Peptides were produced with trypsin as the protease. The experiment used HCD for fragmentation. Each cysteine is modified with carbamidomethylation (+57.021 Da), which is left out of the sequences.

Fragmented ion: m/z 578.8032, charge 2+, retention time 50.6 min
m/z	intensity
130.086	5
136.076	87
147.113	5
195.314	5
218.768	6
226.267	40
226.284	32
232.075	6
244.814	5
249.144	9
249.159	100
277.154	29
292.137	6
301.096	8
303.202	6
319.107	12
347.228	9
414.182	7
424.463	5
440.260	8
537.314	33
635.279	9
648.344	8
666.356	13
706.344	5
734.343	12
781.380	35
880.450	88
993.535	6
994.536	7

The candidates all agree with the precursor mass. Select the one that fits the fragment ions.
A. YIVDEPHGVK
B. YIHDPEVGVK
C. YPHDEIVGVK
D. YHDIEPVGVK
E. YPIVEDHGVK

YIVDEPHGVK, candidate A. Tally of matched b and y ions: 9 for A, 5 for B, 3 for C, 3 for D and 4 for E.

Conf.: near certain, 99%
Peak annotations: y(1)-NH3 at 130.086; imm Y at 136.076; y(1) at 147.113; a(2) at 249.159; b(2) at 277.154; PHG internal at 292.137; y(3) at 303.202; y(4) at 440.260; y(5) at 537.314; y(6)-H2O at 648.344; y(6) at 666.356; y(7) at 781.380; y(8) at 880.450; y(9) at 993.535; y(9) 13C at 994.536